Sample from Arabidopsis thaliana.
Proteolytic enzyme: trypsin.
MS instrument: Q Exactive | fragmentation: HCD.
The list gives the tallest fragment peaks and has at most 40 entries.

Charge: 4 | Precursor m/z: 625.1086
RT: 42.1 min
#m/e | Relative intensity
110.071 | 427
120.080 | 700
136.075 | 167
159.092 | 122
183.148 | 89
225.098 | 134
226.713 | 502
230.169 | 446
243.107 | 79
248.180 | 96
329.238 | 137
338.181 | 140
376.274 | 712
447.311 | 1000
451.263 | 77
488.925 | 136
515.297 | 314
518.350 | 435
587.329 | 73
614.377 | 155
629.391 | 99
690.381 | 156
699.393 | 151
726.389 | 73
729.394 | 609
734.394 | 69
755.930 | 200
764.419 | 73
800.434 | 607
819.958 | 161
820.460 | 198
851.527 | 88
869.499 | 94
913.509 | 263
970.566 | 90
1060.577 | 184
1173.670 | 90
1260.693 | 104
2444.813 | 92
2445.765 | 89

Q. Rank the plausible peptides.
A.
  [TMT6plex]-GLDVDALFISHIQVNQAAK[TMT6plex], 0.99

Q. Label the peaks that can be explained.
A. 110.071 is H immonium, 120.080 is F immonium, 225.098 is internal SH, 230.169 is cleaved tag, 243.107 is internal NQ, 338.181 is internal ISH, 376.274 is y1, 447.311 is y2, 451.263 is internal ISHI, 515.297 is b3, 518.350 is y3, 614.377 is b4, 629.391 is y4-NH3, 690.381 is b11-H2O²⁺, 699.393 is b11²⁺, 729.394 is b5, 755.930 is b12²⁺, 800.434 is b6, 819.958 is b13²⁺, 820.460 is b13²⁺+i, 869.499 is b14²⁺, 913.509 is b7, 970.566 is y7-NH3, 1060.577 is b8, 1173.670 is b9, 1260.693 is b10

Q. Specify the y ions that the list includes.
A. y1, y2 and y3.

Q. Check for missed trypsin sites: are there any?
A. None.

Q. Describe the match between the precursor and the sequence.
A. The mass error is -2.1 ppm, as the calculated m/z is 625.1099.

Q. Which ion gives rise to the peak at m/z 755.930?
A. At m/z 755.930: b12²⁺, corresponding to the first 12 residues (GLDVDALFISHI), charge 2+.